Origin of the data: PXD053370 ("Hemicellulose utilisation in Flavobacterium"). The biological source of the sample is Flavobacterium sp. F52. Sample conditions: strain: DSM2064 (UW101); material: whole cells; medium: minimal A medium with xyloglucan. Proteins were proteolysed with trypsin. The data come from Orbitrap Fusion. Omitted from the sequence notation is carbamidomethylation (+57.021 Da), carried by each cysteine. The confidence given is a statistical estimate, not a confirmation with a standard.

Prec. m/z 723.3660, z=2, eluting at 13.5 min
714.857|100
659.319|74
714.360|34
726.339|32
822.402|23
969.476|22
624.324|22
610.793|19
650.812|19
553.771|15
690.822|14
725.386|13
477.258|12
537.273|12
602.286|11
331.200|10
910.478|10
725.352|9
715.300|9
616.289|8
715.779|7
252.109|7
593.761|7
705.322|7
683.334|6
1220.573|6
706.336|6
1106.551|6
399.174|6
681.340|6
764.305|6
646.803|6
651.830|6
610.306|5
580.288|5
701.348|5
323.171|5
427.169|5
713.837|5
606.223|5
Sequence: KPNHFVGEYAQR - near certain, 99%
PTMs: none | Elemental formula: C65H96N20O18 | Monoisotopic mass: 1444.7211 Da | Bonds covered: 6 of 11 | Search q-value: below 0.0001 | Measured neutral mass: 1444.717 Da
Ions assigned: int(NH) 252.109 | b3-17 323.171 | int(NHF) 399.174 | b4 477.258 | y4 537.273 | y9^2+ 553.771 | y10-17^2+ 602.286 | y10^2+ 610.793 | b5 624.324 | y11-17^2+ 650.812 | y11^2+ 659.319 | y6-18 705.322 | precursor-18^2+ 714.360 | precursor-17^2+ 714.857 | y7 822.402 | y8 969.476 | y9 1106.551 | y10 1220.573